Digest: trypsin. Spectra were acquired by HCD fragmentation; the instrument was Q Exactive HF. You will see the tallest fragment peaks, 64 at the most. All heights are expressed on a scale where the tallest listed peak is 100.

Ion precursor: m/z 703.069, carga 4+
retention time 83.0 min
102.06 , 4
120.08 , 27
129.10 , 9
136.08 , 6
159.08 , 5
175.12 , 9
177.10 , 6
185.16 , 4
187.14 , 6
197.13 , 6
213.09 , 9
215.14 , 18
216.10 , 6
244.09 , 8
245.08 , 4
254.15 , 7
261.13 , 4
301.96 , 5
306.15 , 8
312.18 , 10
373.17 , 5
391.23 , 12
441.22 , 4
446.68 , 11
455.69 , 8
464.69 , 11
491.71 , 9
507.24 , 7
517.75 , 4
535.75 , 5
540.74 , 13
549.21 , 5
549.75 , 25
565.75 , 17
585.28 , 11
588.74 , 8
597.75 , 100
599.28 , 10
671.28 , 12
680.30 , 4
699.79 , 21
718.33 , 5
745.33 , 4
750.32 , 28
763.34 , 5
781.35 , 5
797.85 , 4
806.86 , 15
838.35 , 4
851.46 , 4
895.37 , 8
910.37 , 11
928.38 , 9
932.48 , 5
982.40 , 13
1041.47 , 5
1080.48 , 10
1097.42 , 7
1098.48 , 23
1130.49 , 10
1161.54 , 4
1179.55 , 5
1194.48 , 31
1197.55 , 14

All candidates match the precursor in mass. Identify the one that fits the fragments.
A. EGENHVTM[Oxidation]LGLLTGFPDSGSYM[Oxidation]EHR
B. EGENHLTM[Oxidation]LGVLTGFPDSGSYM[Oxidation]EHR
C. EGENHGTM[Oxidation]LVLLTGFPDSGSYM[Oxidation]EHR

B; EGENHLTM[Oxidation]LGVLTGFPDSGSYM[Oxidation]EHR. b and y ions matched in the spectrum: 17 for A, 24 for B and 17 for C.

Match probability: 99%
Marked peaks:
y1: 175.12
y2: 312.18
y3: 441.22
y6: 838.35
y7: 895.37
y8: 982.40
y8^2: 491.71
y9: 1097.42
y9^2: 549.21
y10: 1194.48
y10^2: 597.75
y11^2: 671.28
y12^2: 699.79
y13^2: 750.32
y14^2: 806.86
b6: 680.30
b7: 781.35
b8: 928.38
b8^2: 464.69
b9: 1041.47
b10: 1098.48
b10^2: 549.75
b11: 1197.55
b11^2: 599.28
y10-64: 1130.49
y10-64^2: 565.75
y10-18^2: 588.74
y14-18^2: 797.85
b7-18: 763.34
b8-18: 910.37
b8-18^2: 455.69
b10-18: 1080.48
b10-18^2: 540.74
b11-18: 1179.55
a1: 102.06
a2: 159.08
internal LT-28: 187.14
internal LT-18: 197.13
internal PD: 213.09
internal LT: 215.14
internal EN-28: 216.10
internal EN: 244.09
internal M[Oxidation]L: 261.13
internal TGF: 306.15
immonium F: 120.08
immonium Y: 136.08